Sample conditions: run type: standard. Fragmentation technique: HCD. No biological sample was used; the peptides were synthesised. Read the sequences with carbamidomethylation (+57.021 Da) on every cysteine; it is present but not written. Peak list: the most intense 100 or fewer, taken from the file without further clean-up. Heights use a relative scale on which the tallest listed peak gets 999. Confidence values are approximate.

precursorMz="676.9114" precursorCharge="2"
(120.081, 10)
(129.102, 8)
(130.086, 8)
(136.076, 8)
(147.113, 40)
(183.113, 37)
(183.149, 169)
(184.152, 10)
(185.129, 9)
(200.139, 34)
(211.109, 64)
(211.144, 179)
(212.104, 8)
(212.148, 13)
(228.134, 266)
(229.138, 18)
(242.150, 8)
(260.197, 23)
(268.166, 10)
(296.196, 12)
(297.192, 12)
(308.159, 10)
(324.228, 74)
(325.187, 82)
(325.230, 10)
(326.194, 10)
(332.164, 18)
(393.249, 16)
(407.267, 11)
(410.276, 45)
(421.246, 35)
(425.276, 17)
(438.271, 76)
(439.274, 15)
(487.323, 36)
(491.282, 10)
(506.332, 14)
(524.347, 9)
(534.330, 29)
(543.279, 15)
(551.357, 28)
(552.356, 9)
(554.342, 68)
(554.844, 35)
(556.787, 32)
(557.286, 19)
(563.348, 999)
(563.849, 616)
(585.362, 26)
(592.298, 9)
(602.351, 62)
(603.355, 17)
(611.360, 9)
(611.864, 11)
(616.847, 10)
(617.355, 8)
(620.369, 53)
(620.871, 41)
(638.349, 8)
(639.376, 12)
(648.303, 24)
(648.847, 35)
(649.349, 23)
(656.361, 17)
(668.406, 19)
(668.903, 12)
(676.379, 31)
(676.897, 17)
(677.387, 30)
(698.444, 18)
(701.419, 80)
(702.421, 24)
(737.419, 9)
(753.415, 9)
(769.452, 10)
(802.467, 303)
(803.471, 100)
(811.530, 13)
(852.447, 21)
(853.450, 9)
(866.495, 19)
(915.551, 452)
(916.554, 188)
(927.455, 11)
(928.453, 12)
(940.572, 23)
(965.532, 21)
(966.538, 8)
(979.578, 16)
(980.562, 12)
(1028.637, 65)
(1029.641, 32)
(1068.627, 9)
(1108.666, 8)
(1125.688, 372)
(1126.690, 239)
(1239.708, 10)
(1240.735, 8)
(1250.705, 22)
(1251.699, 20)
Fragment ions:
ion	m/z
y1	147.113
y2	260.197
y4	487.323
y5	602.351
y6	701.419
y7	802.467
y8	915.551
y9	1028.637
y10	1125.688
y10 2+	563.348
y11 2+	620.369
b2	228.134
b3	325.187
b4	438.271
b5	551.357
b8	866.495
y1-H2O	129.102
y1-NH3	130.086
y10-NH3	1108.666
y10-H2O 2+	554.342
y11-H2O 2+	611.360
b2-NH3	211.109
b3-NH3	308.159
b4-NH3	421.246
b5-NH3	534.330
a2	200.139
a3	297.192
a4	410.276
internal PI-CO	183.149
internal PI	211.144
internal NP	212.104
internal PIL	324.228
internal PILT	425.276
internal PILTV	524.347
internal PILTVD	639.376
internal PI-CO isotope	184.152
internal PI isotope	212.148
b2 isotope	229.138
internal PIL isotope	325.230
b3 isotope	326.194
b4 isotope	439.274
b5 isotope	552.356
y10-H2O 2+ isotope	554.844
y10 2+ isotope	563.849
y5 isotope	603.355
y11-H2O 2+ isotope	611.864
y11 2+ isotope	620.871
y6 isotope	702.421
y7 isotope	803.471
y8 isotope	916.554
y9 isotope	1029.641
y10 isotope	1126.690
Best match: INPILTVDNLIK
Chance of being right: 99%
Mods: none
Molecular formula: C62H109N15O18
Monoisotopic mass: 1351.8075 Da
Intensity explained: 87%
Order not shown by the fragments: N9-L10